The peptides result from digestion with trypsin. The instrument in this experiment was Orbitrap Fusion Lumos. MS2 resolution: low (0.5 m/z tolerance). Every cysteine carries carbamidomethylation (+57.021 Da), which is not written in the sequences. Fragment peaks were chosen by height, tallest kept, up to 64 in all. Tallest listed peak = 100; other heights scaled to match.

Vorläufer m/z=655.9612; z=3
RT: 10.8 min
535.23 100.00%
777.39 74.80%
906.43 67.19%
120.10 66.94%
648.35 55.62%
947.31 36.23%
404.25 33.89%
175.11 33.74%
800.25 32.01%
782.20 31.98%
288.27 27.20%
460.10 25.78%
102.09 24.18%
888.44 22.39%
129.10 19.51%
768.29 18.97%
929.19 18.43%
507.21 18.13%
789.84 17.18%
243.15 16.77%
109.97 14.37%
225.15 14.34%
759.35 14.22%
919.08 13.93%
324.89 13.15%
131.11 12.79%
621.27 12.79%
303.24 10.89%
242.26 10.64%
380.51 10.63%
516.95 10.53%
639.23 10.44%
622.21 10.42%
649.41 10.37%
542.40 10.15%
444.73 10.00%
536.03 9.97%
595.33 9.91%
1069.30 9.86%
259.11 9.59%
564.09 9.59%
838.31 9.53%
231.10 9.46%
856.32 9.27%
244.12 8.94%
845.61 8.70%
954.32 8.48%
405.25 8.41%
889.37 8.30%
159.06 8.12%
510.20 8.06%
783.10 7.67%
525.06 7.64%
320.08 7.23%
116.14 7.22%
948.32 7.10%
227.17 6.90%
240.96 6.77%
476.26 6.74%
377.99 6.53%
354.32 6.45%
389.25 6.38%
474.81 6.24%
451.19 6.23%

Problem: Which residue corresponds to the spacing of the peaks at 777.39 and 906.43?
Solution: The distance between the peaks is 129.04, which fits the residue mass of glutamate (E), 129.04.

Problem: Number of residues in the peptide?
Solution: The peptide has 15 residues.

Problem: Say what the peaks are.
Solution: 175.11 y1, 303.24 y2, 404.25 y3, 535.23 y4, 648.35 y5, 324.89 y5^2, 777.39 y6, 389.25 y6^2, 906.43 y7, 510.20 y8^2, 789.84 y12^2, 919.08 y14^2, 259.11 b2, 525.06 b4, 800.25 b6, 947.31 b7, 595.33 b9^2, 759.35 y6-18, 444.73 y7-18^2, 240.96 b2-18, 507.21 b4-18, 102.09 a1, 231.10 a2, 782.20 b6-18 or b12^2, 109.97 immonium H, 120.10 immonium F, 405.25 y3 13C, 536.03 y4 13C, 649.41 y5 13C, 948.32 b7 13C

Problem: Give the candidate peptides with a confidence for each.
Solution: EEEHDCFLEEIMTKR
Certainty: 0.99
Other contenders: -

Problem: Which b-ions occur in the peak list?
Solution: b2, b4, b6, b7 and b9.

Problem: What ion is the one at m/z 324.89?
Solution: m/z 324.89: y5^2, the last 5 residues (IMTKR), charge 2+.